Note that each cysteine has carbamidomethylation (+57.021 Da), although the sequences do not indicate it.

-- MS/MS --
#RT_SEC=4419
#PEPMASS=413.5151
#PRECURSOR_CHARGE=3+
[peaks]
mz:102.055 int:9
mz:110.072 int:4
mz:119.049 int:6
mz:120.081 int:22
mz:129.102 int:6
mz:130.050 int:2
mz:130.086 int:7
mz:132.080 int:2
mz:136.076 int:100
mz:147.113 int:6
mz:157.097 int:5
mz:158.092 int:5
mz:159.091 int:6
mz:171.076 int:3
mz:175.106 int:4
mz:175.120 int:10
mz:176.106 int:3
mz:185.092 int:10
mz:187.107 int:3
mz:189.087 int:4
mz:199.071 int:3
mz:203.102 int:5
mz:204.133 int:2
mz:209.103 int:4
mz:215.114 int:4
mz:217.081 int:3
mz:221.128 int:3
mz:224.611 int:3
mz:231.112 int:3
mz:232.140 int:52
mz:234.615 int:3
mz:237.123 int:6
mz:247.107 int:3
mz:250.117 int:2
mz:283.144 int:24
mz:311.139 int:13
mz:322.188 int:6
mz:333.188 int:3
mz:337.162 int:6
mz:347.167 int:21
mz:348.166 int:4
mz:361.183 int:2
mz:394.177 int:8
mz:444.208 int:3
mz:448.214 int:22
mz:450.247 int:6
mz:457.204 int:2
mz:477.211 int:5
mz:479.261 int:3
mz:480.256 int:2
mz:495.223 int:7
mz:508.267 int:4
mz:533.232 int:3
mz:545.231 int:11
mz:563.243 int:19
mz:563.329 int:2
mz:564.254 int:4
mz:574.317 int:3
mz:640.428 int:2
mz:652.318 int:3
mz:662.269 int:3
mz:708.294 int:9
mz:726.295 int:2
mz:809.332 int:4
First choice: YFTTYDTN(deam)GR
Chance of being right: 99%
Modified residues: deamidation on N8
Calculated mass: 1237.5251 Da
Matched intensity: 69%
Protein: Calcium-activated chloride channel regulator 1 (CLCA1, A8K7I4)
Organism: Homo sapiens
Precursor neutral mass: 1237.523 Da
Residues whose order the peaks leave open: Y1-F2, T3-Y5
Peak assignments: immonium F = 120.08, immonium Y = 136.08, y1-NH3 = 158.09, internal-TT-CO = 175.11, y1 = 175.12, internal-TT-H2O = 185.09, internal-DT-CO = 189.09, internal-DT-H2O = 199.07, internal-TT = 203.10, y2-NH3 = 215.11, internal-DT = 217.08, y4++ = 224.61, y2 = 232.14, a2 = 283.14, b2 = 311.14, y3 = 347.17, b3-H2O = 394.18, y4 = 448.21, b4-H2O = 495.22, y5-H2O = 545.23, y5 = 563.24, y6-H2O = 708.29

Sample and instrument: Sample from Homo sapiens. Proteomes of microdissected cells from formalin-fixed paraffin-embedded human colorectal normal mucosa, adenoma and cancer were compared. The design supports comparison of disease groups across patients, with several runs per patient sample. Sample conditions: material: colorectal tissue, microdissected cells (FFPE); clinical group: adenoma. The digest was prepared with trypsin. MS2 fragmentation method: HCD.